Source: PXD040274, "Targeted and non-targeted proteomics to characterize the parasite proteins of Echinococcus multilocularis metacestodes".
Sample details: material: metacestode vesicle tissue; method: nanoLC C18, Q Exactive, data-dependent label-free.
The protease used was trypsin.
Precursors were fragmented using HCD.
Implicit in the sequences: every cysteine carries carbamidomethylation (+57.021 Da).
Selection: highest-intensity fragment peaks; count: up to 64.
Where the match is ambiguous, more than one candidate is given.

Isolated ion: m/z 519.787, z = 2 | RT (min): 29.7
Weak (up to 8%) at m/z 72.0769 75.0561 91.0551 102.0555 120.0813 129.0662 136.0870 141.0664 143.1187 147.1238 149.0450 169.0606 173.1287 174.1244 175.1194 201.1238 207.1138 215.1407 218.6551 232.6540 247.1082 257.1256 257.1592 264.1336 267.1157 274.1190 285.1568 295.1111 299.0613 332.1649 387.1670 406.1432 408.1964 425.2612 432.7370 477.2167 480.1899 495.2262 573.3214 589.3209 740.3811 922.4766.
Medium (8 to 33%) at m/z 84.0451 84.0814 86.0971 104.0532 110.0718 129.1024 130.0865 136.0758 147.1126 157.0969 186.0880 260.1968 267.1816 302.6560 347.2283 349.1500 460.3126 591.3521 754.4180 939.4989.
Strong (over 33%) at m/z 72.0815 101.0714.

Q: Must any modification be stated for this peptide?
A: None.

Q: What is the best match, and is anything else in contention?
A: VGQYMLSLK
Estimated confidence: high, 99%

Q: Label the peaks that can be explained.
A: 72.0815 is imm. V | 84.0451 is imm. Q-NH3 | 84.0814 is imm. K-NH3 | 86.0971 is imm. L/I | 101.0714 is imm. Q | 104.0532 is imm. M | 129.1024 is a2 | 130.0865 is y1-NH3 | 136.0758 is imm. Y | 147.1126 is y1 | 157.0969 is b2 | 173.1287 is internal LS-CO | 186.0880 is internal GQ | 201.1238 is internal LS | 257.1592 is a3 | 260.1968 is y2 | 267.1157 is internal YM-CO | 285.1568 is b3 | 295.1111 is internal YM | 332.1649 is internal MLS | 347.2283 is y3 | 349.1500 is internal GQY | 408.1964 is internal YML | 432.7370 is y7-H2O^2 | 460.3126 is y4 | 480.1899 is internal GQYM | 495.2262 is internal YMLS | 591.3521 is y5 | 754.4180 is y6 | 922.4766 is y8-NH3 | 939.4989 is y8